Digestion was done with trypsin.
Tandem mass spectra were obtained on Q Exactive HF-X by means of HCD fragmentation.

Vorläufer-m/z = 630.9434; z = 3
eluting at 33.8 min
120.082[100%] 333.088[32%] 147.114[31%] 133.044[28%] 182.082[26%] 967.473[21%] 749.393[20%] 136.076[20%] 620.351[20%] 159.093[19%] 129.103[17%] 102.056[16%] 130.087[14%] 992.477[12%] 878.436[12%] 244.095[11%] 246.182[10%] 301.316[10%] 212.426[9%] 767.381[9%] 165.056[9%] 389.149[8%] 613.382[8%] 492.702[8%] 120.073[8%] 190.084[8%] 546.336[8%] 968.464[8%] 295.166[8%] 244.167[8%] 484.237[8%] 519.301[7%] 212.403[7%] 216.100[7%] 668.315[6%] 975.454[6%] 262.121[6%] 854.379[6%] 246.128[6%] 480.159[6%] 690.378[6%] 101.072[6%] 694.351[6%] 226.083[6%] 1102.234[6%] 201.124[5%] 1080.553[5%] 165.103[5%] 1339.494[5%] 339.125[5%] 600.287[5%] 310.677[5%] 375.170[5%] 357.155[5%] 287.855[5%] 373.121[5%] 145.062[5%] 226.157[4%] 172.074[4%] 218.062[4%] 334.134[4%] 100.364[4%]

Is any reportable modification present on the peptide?
Yes. What should be reported: carbamidomethylation on C3 and carbamidomethylation on C13.

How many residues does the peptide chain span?
Residue count: 16.

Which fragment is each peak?
y1 (147.114), y2 (246.182), y4 (519.301), y5 (620.351), y5^2 (310.677), y6 (749.393), y7 (878.436), y8 (992.477), b3 (333.088), b4 (480.159), y1-18 (129.103), y1-17 (130.087), y8-17 (975.454), a2 (145.062), internal-QS (216.100), internal-GC[Carbamidomethyl] (218.062), internal-NE-18 (226.083), internal-NE (244.095), internal-FN (262.121), internal-TC[Carbamidomethyl]L (375.170), immonium Q (101.072), immonium E (102.056), immonium F (120.082), immonium C(cam) (133.044)

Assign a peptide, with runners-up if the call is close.
DGC[Carbamidomethyl]FQSGFNEETC[Carbamidomethyl]LVK
Match confidence: 0.99
Alternative assignments: none close